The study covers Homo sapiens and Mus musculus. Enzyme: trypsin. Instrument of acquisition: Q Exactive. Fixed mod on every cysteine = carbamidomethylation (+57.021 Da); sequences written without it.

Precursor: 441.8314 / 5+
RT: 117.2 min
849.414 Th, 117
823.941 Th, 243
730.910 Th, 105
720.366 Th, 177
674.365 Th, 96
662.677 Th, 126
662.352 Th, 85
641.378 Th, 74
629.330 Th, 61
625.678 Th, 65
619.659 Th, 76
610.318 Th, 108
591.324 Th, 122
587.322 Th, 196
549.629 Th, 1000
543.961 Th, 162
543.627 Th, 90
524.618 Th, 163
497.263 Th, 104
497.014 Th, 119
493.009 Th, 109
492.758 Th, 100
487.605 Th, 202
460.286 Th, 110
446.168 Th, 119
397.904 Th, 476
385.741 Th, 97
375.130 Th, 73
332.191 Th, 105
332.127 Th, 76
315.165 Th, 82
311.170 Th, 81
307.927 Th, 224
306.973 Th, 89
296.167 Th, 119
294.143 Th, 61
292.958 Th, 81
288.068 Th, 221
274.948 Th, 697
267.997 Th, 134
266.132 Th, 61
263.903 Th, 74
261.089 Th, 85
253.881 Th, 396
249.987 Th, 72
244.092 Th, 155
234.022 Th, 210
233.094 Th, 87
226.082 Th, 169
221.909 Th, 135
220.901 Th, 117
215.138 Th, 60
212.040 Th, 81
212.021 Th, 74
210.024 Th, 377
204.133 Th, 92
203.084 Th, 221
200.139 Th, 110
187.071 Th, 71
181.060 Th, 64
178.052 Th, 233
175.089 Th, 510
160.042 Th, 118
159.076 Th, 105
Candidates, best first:
1. AMENIGELKKEIEEMKQGK, probability 99%
Modifications: none
Elemental formula: C93H161N25O32S2
Theoretical neutral mass: 2204.1181 Da
Mass error: +1.1 ppm
Explained intensity: 38%
Bonds covered: 13 of 18
Observed mass: 2204.121 Da
Peaks accounted for:
| m/z | ion |
|---|---|
| 175.09 | a2 |
| 203.08 | b2 |
| 204.13 | y2 |
| 296.17 | y5++ |
| 315.17 | y3-NH3 |
| 332.13 | b3 |
| 332.19 | y3 |
| 375.13 | int MEN |
| 446.17 | b4 |
| 460.29 | y4 |
| 487.61 | y12+++ |
| 549.63 | y14+++ |
| 587.32 | y15+++ |
| 591.32 | y5 |
| 610.32 | y10++ |
| 674.37 | y11++ |
| 720.37 | y6 |
| 730.91 | y12++ |
| 823.94 | y14++ |
| 849.41 | y7 |